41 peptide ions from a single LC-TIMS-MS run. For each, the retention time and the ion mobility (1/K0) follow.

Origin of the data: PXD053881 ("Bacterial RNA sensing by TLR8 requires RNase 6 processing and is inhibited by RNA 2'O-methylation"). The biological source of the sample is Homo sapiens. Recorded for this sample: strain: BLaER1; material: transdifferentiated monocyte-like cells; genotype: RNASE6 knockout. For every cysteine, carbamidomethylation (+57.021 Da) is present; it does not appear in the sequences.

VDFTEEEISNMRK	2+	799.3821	43.6	1.035
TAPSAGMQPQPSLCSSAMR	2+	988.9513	40.5	1.133
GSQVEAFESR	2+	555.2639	18.9	0.849
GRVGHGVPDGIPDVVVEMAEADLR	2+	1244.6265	82.9	1.282
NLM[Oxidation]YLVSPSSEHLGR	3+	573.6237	50.8	0.816
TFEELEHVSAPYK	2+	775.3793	48.6	1.037
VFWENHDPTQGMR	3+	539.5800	44.8	0.784
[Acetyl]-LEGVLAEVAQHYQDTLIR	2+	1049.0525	88.5	1.272
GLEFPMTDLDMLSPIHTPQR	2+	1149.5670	86.4	1.273
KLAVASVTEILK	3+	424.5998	58.4	0.775
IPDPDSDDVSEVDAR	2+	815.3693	37.2	1.003
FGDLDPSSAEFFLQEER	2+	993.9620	83.4	1.135
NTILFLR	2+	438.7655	58.4	0.787
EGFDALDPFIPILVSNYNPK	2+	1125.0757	93.9	1.256
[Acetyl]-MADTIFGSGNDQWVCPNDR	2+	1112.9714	45.9	1.177
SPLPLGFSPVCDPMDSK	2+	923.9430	78.1	1.107
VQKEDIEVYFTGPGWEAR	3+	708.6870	70.2	0.868
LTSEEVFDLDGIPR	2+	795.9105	75.2	1.026
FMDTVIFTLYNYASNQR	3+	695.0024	91.0	0.927
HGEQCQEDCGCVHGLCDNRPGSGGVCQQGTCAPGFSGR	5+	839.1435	33.1	0.990
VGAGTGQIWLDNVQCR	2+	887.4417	59.9	1.075
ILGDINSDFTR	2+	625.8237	54.5	0.942
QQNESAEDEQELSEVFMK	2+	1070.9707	68.8	1.175
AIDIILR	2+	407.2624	53.5	0.774
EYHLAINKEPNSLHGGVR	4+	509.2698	27.3	0.816
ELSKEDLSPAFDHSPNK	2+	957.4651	32.0	1.109
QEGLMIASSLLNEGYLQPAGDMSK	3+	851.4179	86.7	0.963
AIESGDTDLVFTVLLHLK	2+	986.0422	90.9	1.279
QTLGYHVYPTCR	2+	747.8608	27.2	1.005
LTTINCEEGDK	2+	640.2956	13.7	0.894
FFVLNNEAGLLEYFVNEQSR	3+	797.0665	92.6	1.035
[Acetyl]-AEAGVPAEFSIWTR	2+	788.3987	80.1	1.007
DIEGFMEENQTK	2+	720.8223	51.4	0.972
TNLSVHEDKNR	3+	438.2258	4.5	0.754
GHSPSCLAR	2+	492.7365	4.6	0.818
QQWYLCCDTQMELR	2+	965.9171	68.3	1.122
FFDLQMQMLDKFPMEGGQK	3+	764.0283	85.1	0.908
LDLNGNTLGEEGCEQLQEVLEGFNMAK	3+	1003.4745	92.3	1.036
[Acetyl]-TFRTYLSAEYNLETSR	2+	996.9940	80.0	1.153
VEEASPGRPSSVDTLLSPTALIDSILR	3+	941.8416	92.7	1.008
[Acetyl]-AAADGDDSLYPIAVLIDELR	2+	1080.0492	95.5	1.227